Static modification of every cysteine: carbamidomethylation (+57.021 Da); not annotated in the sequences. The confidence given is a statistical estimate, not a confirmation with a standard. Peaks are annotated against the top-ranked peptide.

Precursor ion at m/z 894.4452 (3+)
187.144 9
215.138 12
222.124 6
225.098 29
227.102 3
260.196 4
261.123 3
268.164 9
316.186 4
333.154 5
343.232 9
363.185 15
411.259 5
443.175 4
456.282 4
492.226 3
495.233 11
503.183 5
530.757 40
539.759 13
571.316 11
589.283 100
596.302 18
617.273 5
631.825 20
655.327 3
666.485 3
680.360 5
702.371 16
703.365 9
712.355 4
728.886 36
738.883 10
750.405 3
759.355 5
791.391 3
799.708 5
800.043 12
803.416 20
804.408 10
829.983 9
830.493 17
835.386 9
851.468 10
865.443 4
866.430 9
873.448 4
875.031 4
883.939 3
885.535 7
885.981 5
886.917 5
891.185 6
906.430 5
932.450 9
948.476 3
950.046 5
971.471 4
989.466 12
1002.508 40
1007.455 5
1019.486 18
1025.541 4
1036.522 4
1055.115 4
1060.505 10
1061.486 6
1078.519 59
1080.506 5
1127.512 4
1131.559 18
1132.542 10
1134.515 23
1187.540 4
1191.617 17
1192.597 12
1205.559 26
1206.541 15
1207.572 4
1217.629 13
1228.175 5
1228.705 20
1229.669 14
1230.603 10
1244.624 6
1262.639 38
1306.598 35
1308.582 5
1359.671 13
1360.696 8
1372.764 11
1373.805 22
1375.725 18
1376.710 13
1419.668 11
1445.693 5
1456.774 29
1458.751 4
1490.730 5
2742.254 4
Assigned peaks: y3 +SEK = 363.185, y4 +E = 492.226, y5 +P = 589.283, y6 +L = 702.371, y7 +T = 803.416, y8 +E = 932.450, y9 +S = 1019.486, y10 +D = 1134.515, y11 +A = 1205.559, y12 +T = 1306.598, y13 +I = 1419.668, y14 +A = 1490.730, b8 = 835.386, b9 +A = 906.430, b11 +TA = 1078.519, b11^2 = 539.759, b12 +L = 1191.617, b12^2 = 596.302, b13 +A = 1262.639, b13^2 = 631.825, b14 +I = 1375.725, b15^2 +T = 738.883, y11-H2O = 1187.540, b10-H2O = 989.466, b10-H2O^2 = 495.233, b11-H2O = 1060.505, b11-NH3 = 1061.486, b11-H2O^2 = 530.757, b13-H2O = 1244.624, b15-H2O = 1458.751, b18-H2O^2 = 866.430, int IT-CO = 187.144, int IT = 215.138, int PE = 227.102, int PESE = 443.175
Proposed sequence: (-17.03)-QSKPQPDAATALAITADSETLPESEK 0.99
PTMs: cyclisation to pyroglutamate on the N-terminus
Molecular formula: C114H185N29O45
Protein: DNA repair endonuclease XPF (ERCC4, Q92889)
Protein positions: 818-843
Observed mass: 2680.314 Da
Order not fixed by the main ion series: Q1-A8, T10-A11, S24-K26

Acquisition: Origin (species): Homo sapiens. Sample details: strain: U2OS; treatment: untreated; time: 0 h; extract: His10-SUMO-2 conjugate purification (denaturing). The digestion used trypsin. Fragmented using HCD.